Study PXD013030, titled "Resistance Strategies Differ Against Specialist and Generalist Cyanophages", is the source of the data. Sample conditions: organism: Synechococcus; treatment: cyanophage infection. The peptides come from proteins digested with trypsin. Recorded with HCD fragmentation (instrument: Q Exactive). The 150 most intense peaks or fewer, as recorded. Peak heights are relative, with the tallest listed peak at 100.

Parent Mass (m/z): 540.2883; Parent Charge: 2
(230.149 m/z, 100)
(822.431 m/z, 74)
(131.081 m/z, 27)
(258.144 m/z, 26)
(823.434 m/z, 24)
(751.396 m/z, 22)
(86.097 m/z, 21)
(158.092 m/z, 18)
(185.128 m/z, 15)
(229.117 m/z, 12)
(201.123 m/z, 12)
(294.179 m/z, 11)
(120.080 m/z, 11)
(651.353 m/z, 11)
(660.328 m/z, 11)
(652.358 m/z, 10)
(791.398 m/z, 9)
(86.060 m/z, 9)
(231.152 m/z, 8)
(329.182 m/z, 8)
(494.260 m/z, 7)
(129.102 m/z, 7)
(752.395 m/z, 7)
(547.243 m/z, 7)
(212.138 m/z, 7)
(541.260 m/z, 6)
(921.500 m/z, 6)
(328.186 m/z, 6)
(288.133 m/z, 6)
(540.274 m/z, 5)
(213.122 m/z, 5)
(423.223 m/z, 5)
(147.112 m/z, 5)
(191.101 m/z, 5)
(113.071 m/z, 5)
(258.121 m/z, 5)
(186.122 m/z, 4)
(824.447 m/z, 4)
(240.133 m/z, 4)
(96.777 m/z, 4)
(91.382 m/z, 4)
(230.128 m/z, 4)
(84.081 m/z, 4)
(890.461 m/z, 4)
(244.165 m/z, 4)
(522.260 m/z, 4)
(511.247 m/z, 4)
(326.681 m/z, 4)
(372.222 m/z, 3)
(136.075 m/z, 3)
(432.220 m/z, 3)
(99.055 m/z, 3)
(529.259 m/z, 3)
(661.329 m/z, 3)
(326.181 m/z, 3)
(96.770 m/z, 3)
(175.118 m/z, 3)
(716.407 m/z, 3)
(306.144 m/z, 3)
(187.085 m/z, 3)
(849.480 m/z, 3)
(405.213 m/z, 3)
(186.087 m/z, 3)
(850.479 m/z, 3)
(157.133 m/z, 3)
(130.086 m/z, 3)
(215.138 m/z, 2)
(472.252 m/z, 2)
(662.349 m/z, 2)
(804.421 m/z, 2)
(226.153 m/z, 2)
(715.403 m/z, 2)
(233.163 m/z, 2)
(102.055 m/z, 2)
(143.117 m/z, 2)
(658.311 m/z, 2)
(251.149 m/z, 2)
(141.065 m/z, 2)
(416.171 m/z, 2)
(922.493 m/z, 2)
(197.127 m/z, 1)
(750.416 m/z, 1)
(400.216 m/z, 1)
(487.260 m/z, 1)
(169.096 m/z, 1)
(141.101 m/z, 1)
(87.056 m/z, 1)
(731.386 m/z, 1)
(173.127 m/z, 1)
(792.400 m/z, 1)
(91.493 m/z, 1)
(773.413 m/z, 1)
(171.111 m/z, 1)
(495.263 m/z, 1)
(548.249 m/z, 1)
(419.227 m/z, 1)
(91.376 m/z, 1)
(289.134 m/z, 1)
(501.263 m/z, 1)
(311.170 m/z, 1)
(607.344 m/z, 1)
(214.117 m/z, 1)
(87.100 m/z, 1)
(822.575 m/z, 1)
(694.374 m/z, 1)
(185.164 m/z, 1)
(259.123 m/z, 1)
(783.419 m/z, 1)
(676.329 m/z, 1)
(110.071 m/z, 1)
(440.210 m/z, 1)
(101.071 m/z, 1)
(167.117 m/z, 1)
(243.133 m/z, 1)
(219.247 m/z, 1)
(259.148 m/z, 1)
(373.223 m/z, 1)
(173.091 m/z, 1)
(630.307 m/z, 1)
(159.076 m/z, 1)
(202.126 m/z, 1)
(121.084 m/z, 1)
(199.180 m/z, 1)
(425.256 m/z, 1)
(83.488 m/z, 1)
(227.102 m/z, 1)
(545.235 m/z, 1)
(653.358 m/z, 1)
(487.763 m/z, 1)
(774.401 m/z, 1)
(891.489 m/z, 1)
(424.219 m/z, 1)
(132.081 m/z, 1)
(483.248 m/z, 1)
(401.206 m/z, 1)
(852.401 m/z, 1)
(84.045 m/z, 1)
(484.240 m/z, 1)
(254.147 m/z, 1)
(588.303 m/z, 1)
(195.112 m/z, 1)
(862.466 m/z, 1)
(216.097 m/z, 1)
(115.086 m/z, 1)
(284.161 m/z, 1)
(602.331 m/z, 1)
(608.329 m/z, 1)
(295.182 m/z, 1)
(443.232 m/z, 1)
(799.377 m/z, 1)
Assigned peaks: immonium E-H2O 84.045, immonium K-NH3 84.081, immonium L/I 86.097, immonium L/I isotope 87.100, immonium E 102.055, immonium F 120.080, immonium F isotope 121.084, y1-H2O 129.102, y1-NH3 130.086, a1 131.081, internal VA-CO 143.117, y1 147.112, internal IA-CO 157.133, b1 159.076, internal VA 171.111, internal SI-CO 173.127, internal IA 185.128, internal SI 201.123, internal SI isotope 202.126, internal AGS 216.097, a2 230.149, a2 isotope 231.152, b2-H2O 240.133, b2 258.144, b2 isotope 259.148, y2 294.179, y2 isotope 295.182, b3-H2O 311.170, b3 329.182, y3-H2O 405.213, y3 423.223, y4 494.260, y4 isotope 495.263, y5 607.344, y6 694.374, y7 751.396, y7 isotope 752.395, y8-H2O 804.421, y8 822.431, y8 isotope 823.434, y9 921.500
Top hit: (cam)-TVAGSIAEFK
Reliability: likely, 75%
Next best: anything else (unlikely, 25%)